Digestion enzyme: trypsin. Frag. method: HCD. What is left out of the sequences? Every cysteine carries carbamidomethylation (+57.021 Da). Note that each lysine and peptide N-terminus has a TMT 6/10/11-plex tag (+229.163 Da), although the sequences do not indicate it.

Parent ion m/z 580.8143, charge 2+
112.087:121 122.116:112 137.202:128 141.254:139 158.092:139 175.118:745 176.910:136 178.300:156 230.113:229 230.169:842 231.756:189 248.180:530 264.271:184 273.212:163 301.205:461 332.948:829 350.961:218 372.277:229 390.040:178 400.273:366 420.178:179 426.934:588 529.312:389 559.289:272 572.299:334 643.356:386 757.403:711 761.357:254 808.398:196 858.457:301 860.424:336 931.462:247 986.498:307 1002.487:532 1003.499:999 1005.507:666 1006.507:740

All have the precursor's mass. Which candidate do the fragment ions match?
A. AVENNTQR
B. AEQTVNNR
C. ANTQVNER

A
Matches (b and y ions) = 10 for A, 4 for B and 4 for C.

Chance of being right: 99%
Annotated peaks: 230.17: intact tag; 175.12: y(1); 757.40: b(5); 301.21: b(1); 529.31: b(3); 643.36: b(4); 400.27: b(2); 860.42: y(7); 572.30: p-NH3 2+; 986.50: b(7); 858.46: b(6); 761.36: y(6); 372.28: a(2); 273.21: a(1); 158.09: y(1)-NH3; 112.09: imm R-NH3